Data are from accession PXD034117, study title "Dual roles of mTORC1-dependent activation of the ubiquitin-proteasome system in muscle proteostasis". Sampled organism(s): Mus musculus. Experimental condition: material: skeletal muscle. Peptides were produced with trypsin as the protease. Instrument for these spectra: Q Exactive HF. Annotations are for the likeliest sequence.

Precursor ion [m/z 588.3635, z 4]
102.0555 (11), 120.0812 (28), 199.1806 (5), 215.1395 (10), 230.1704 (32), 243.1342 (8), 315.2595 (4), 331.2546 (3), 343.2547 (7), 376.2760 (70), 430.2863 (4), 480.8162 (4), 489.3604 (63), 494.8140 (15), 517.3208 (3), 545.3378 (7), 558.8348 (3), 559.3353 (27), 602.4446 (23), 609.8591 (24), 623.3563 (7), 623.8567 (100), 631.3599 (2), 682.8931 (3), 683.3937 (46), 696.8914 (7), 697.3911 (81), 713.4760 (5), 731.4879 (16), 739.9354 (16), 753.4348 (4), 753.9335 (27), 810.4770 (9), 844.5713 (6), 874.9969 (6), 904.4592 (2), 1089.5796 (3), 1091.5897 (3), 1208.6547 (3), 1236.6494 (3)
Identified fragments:
y1	376.2760
y2	489.3604
y3	602.4446
y4	731.4879
y5	844.5713
b1	343.2547
b2	430.2863
b3	517.3208
b4	631.3599
b5++	494.8140
b6++	559.3353
b7++	623.8567
b8++	697.3911
b9++	753.9335
b10++	810.4770
b11++	874.9969
y4-H2O	713.4760
a1	315.2595
LE-CO internal	215.1395
LE internal	243.1342
E immonium	102.0555
F immonium	120.0812
cleaved tag	230.1704
Leading candidate: [+229.1629]-LSSNK[+229.1629]EEFILEILK[+229.1629]
Conf.: secure
Formula: C100[13C]12H187N20[15N]3O30 | Theoretical neutral mass: 2349.4128 Da | Error: +5.1 ppm | Explained intensity: 80% | Backbone bonds with an ion: 13 of 13 | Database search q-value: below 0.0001 | Protein match: Titin (Ttn, A2ASS6) | Protein positions: 34689-34702 | Protein's organism: Mus musculus | Precursor neutral mass: 2349.425 Da | Residues whose order the peaks leave open: none